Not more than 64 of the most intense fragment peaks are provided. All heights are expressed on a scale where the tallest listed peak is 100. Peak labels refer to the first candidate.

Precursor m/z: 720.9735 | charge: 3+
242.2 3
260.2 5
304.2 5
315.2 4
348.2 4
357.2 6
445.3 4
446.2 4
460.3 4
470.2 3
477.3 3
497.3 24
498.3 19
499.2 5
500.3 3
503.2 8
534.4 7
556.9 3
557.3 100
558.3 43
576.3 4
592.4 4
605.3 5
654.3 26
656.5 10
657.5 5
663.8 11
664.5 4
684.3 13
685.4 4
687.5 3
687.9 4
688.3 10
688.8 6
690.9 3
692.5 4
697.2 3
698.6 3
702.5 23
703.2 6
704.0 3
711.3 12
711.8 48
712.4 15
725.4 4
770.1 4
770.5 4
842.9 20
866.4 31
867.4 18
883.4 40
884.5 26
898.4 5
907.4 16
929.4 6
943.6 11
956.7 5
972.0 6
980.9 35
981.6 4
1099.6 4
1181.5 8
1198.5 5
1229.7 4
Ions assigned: 304.2 y2 +ER, 445.3 y7^2, 576.3 y9^2 +FD, 684.3 y11^2 +SE, 842.9 y14^2 +DSD, 907.4 y15^2 +E, 980.9 y16^2 +F, 654.3 y16^3, 348.2 b3 +AEF, 477.3 b4 +E, 592.4 b5 +D, 929.4 b16^2
Peptide: AEFEDSDSEFDKEKAEER (prob. 90%)
Modifications: none; Molecular formula: C90H133N23O39; Mass error: -6.7 ppm; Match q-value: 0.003; Neutral mass: 2159.899 Da

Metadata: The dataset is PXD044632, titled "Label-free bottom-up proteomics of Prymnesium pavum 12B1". The specimen is from Prymnesium parvum. Sample conditions: strain: 12B1; material: lyophilized cell pellet; extract: tryptic peptides (urea/SDS lysate). Protein cleavage by trypsin. Peptides were fragmented with CID and the spectra were recorded on Orbitrap Fusion. Fragment tolerance: 0.5 m/z.